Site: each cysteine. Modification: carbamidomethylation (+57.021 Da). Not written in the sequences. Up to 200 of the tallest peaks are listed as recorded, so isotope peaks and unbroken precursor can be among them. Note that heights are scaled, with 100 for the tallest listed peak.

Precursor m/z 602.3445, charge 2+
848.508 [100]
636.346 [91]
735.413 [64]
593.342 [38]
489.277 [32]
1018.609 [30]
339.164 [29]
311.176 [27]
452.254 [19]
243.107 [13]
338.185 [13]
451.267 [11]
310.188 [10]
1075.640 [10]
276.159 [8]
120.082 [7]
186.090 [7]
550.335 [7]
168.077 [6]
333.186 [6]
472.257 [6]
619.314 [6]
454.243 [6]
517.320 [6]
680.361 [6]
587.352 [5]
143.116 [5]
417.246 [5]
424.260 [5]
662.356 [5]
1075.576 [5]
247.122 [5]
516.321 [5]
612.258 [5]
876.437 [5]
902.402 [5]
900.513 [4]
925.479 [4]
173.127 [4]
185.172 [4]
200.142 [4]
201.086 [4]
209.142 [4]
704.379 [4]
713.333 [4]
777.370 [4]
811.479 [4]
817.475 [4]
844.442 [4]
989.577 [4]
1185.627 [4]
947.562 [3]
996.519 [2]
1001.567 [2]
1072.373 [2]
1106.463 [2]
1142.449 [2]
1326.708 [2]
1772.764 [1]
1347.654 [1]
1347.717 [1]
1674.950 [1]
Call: QGGILVFGVGTR (confident)
Monoisotopic mass: 1202.6772 Da
Precursor mass error: -2.2 ppm
Matched intensity: 73%
Cleavages seen: 8 of 11
Residues the ladder does not order: G8-V9, G10-R12
Ion assignments: Imm-F 120.08; b2-H2O 168.08; b2 186.09; b3 243.11; y3 333.19; b4-H2O 338.19; b4-NH3 339.16; int(LVFG) 417.25; b5-H2O 451.27; b5-NH3 452.25; y5-NH3 472.26; y5 489.28; b6-H2O 550.34; prec-H2O²⁺ 593.34; y6-NH3 619.31; y6 636.35; y7 735.41; y8 848.51; y10-NH3 1001.57; y10 1018.61; y11 1075.64

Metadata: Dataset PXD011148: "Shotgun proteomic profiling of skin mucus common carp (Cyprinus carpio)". The sample derives from Cyprinus carpio. The study examines how common carp skin mucus proteins change after exposure to the ciliate parasite Ichthyophthirius multifiliis. Fish were exposed by cohabitation with naturally infected gourami, and their skin mucus was sampled at 1 and 9 days post-exposure, alongside non-exposed controls (3 fish per group). Experimental condition: material: skin mucus; treatment: non-exposed control; group: non-exposed control. Proteins were subjected to digestion with trypsin. Acquisition was done on TripleTOF 5600.